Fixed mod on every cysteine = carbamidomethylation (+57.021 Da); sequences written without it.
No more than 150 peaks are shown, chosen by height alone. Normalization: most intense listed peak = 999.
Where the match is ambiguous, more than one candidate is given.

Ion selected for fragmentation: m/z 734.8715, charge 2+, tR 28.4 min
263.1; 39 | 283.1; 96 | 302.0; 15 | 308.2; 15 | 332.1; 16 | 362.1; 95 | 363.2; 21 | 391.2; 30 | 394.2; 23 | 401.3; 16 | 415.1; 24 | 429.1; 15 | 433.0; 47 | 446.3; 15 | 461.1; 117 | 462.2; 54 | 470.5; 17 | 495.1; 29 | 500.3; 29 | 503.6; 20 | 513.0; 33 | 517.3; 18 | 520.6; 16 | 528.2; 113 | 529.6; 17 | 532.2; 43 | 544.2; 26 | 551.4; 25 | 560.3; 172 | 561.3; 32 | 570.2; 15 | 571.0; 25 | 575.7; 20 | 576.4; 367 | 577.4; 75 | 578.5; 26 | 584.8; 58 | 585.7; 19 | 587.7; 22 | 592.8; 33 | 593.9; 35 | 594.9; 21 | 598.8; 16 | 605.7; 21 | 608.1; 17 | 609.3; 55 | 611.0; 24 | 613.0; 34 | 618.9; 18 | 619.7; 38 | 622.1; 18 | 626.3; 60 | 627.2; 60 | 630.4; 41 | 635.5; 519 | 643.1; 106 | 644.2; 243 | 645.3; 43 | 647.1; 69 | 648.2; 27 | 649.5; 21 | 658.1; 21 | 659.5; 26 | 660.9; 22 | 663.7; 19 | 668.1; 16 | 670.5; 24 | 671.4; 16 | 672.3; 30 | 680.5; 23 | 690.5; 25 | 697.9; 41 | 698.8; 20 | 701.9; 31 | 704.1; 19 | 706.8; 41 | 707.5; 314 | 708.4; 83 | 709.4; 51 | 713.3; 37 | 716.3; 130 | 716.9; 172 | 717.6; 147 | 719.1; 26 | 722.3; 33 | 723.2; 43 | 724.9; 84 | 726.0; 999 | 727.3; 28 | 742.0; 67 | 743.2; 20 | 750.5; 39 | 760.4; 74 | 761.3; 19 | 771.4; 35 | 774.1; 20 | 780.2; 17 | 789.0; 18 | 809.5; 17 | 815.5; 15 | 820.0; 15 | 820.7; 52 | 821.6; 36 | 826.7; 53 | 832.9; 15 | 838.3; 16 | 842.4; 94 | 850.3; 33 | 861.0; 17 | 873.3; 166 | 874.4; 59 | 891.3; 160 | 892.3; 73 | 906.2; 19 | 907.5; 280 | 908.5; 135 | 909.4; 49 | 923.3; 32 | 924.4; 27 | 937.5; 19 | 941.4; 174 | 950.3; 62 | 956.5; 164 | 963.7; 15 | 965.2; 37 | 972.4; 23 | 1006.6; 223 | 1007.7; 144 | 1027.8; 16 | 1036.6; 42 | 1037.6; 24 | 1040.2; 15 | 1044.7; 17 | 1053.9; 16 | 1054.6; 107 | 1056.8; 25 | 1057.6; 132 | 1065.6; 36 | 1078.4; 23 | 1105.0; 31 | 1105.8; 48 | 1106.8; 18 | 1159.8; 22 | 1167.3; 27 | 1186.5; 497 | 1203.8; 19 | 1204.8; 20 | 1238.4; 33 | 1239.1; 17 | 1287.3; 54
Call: VMALLDKANTETY, probability 0.99
Mods: none
Chemical formula: C64H105N15O22S
Calculated monoisotopic mass: 1467.7279 Da
Precursor error: +0.4 ppm
Matched intensity: 35%
Bonds covered: 9 of 12
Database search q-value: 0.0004
Neutral mass: 1467.728 Da
Specificity: one end was not made by the enzyme
Order taken from the database: V1-L4
Interpreted peaks: 726.0 prec-H2O++; 635.5 b12-H2O++; 1186.5 b11+; 644.2 b12++; 941.4 y8+; 956.5 b9+; 1057.6 b10+; 528.2 b5+; 1054.6 y9+; 643.1 b6+; 283.1 y2+; 842.4 b8+; 609.3 y5-H2O+; 771.4 b7+; 500.3 a5+; 415.1 b4+

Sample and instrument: The study covers Acetobacterium wieringae and Anaerotignum neopropionicum DSM 3847. Experimental condition: strain: Acetobacterium wieringae strain JM + Anaerotignum neopropionicum DSM 3847; material: cell pellet; treatment: carbon monoxide with 20 mM acetate; medium: basal medium with 1 mM formate, 0.1 g/L yeast extract, 20 mM acetate, CO/N2/CO2 (50:30:20) headspace; time: day 4; extract: SDS lysate, in-gel trypsin digest; fraction: gel slice 2. Proteolysis was carried out with trypsin. Note that the data were acquired on LTQ Orbitrap with CID fragmentation. Expect fragment mass errors of up to 0.5 m/z.